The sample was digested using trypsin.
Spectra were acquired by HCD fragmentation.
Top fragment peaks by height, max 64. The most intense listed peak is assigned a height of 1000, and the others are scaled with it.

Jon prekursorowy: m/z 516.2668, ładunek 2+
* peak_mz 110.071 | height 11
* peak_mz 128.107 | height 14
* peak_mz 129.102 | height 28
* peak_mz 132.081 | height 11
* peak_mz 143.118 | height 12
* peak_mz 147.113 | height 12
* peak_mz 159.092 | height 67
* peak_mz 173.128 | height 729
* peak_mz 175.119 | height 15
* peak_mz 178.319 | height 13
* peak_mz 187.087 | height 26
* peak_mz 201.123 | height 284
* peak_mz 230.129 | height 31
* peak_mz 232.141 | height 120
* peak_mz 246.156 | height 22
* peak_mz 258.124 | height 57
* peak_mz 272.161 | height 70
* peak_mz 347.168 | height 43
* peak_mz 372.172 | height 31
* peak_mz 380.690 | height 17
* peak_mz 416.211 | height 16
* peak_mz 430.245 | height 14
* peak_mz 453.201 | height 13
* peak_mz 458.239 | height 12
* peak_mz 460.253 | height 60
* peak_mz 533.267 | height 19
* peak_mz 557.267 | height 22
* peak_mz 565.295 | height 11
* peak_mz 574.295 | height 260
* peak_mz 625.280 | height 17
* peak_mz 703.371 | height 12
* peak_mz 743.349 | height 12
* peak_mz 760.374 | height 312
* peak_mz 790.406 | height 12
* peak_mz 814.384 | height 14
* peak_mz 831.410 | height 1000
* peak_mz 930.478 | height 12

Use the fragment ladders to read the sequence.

Precursor m/z 516.2668, charge 2+, neutral mass 1030.519 Da.

Here is the y series, read from the C-terminus and starting from water plus a proton (19.018):
y1 175.119: +156.101 = R
y2 232.141: +57.022 = G
y3 347.168: +115.027 = D
y4 460.253: +113.085 = L/I
y5 574.295: +114.042 = N
y6 760.374: +186.079 = W
y7 831.410: +71.036 = A
y8 930.478: +99.068 = V
From: last y ion; to: whole peptide (MH+); difference: 101.05 = T

b ladder, starting at 1.007 for a proton, read from the N-terminus:
b2 201.123: +200.116 = possibly L/I + S, or T + V (order not shown)
b3 272.161: +71.038 = A
b4 458.239: +186.078 = W

Spectrum assigned to TVAWNLDGR (calc. 1030.520 Da). The masses do not tell L from I, so that choice is not read from the ladders.

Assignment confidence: 0.99
Peak assignments: immonium W at 159.092; a(2) at 173.128; y(1) at 175.119; b(2) at 201.123; AW-CO internal at 230.129; y(2) at 232.141; AW internal at 258.124; b(3) at 272.161; y(3) at 347.168; y(6)²⁺ at 380.690; y(7)²⁺ at 416.211; a(4) at 430.245; b(4) at 458.239; y(4) at 460.253; y(5)-NH3 at 557.267; y(5) at 574.295; y(6)-NH3 at 743.349; y(6) at 760.374; y(7)-NH3 at 814.384; y(7) at 831.410; y(8) at 930.478